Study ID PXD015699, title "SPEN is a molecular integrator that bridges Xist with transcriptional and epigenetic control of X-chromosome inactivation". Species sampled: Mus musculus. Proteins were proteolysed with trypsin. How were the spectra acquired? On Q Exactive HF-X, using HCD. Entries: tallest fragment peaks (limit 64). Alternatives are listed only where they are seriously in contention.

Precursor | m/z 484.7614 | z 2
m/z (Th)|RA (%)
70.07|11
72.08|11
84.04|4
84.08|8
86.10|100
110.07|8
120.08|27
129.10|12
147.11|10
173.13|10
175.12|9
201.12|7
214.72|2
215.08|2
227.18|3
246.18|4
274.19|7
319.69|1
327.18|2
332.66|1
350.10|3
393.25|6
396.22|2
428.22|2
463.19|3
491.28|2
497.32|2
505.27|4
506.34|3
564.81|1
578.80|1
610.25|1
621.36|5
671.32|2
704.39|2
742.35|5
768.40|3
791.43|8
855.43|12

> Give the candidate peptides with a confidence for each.
1. ISM[Oxidation]DIFVK (confident)

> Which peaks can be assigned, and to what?
ion	m/z
imm. V	72.08
imm. K-NH3	84.08
imm. L/I	86.10
imm. F	120.08
y1-H2O	129.10
y1	147.11
a2	173.13
b2	201.12
y2	246.18
SM[Oxidation]D internal	350.10
y3	393.25
y7-CH4SO 2+	396.22
y7 2+	428.22
b4	463.19
y5	621.36
y6-CH4SO	704.39
y6	768.40
y7-CH4SO	791.43
y7	855.43